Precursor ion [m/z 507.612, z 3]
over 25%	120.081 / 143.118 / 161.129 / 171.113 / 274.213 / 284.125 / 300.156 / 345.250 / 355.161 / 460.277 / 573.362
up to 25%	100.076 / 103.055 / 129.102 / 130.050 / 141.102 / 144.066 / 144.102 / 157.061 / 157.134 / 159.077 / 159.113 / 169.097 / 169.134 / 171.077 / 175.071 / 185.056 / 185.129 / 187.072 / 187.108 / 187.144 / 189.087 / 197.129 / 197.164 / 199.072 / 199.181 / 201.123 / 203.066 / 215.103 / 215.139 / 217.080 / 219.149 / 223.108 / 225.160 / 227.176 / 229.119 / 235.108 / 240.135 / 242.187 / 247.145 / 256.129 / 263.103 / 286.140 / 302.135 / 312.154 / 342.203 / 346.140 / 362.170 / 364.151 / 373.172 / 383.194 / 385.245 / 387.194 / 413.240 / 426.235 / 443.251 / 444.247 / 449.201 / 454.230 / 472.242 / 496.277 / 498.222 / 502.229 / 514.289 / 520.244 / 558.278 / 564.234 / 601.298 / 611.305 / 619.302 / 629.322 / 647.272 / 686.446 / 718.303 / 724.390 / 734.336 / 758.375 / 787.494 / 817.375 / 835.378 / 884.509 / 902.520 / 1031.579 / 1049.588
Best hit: unidentified
Measured neutral mass: 1519.814 Da

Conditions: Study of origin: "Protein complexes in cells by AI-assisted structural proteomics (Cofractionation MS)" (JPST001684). Sample origin: Bacillus subtilis subsp. subtilis str. 168. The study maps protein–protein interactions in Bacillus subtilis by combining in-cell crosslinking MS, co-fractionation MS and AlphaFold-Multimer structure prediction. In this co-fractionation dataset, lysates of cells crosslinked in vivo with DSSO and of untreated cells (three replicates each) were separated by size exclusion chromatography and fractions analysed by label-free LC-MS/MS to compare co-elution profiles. Recorded for this sample: strain: 168. The digesting enzyme was trypsin. What were the spectra measured on? Q Exactive.